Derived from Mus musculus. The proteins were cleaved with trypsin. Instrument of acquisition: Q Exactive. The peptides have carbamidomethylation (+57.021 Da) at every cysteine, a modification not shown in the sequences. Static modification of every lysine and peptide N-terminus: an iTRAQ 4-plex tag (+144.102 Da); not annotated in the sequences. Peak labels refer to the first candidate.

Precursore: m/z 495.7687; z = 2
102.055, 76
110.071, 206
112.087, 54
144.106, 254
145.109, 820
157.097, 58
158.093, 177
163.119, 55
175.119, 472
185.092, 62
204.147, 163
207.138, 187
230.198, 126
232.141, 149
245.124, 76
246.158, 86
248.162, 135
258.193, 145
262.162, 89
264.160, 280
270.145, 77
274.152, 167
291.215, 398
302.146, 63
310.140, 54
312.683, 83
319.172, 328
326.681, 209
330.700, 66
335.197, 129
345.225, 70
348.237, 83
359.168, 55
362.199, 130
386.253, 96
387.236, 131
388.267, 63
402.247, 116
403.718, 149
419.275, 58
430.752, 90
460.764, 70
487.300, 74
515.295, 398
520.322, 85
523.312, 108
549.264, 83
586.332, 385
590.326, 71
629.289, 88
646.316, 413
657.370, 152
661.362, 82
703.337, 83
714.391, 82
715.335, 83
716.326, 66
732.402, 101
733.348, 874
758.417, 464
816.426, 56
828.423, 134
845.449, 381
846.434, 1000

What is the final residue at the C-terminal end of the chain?
Arginine, symbol R.

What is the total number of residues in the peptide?
8 amino acid residues.

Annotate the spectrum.
102.06 = immonium E, 112.09 = immonium R-NH3, 145.11 = tag ion, 158.09 = y1-NH3, 175.12 = y1, 230.20 = a1, 245.12 = y2-NH3, 258.19 = b1, 302.15 = y3-NH3, 319.17 = y3, 345.23 = b2, 549.26 = y5, 629.29 = y6-NH3, 646.32 = y6, 715.34 = y7-H2O, 716.33 = y7-NH3, 733.35 = y7, 816.43 = b7

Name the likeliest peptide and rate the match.
ISPTEGSR [firm, 99%]

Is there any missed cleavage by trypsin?
None present.